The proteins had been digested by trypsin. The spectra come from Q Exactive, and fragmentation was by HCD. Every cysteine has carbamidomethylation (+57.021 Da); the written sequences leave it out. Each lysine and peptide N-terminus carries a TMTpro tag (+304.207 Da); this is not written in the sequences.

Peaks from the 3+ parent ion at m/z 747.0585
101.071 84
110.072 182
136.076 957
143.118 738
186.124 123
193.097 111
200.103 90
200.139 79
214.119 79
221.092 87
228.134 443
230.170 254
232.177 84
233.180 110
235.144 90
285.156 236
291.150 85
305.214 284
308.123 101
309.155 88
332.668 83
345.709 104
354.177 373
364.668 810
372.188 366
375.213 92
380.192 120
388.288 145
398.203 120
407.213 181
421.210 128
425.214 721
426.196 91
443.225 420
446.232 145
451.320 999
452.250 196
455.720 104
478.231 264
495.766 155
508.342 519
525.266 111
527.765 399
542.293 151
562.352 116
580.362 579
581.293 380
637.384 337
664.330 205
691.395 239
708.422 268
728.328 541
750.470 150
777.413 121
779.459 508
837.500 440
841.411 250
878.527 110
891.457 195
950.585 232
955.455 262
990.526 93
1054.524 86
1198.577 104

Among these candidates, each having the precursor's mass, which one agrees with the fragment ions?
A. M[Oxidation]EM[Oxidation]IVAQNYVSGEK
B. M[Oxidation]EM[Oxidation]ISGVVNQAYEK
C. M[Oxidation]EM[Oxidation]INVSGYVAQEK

Best fit: C
Count the b and y ions that match: 7 for A, 6 for B and 12 for C.

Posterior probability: 99%
Fragment annotation: {"101.07": "immonium Q", "136.08": "immonium Y", "305.21": "cleaved tag", "308.12": "SGY internal", "345.71": "y_3-H2O^2", "451.32": "y_1", "452.25": "b_1", "562.35": "y_2-H2O", "580.36": "y_2", "581.29": "b_2", "664.33": "b_3-CH4SO", "691.40": "y_3-NH3", "708.42": "y_3", "728.33": "b_3", "777.41": "b_4-CH4SO", "779.46": "y_4", "841.41": "b_4", "878.53": "y_5", "891.46": "b_5-CH4SO", "955.46": "b_5", "990.53": "b_6-CH4SO", "1054.52": "b_6", "1198.58": "b_8"}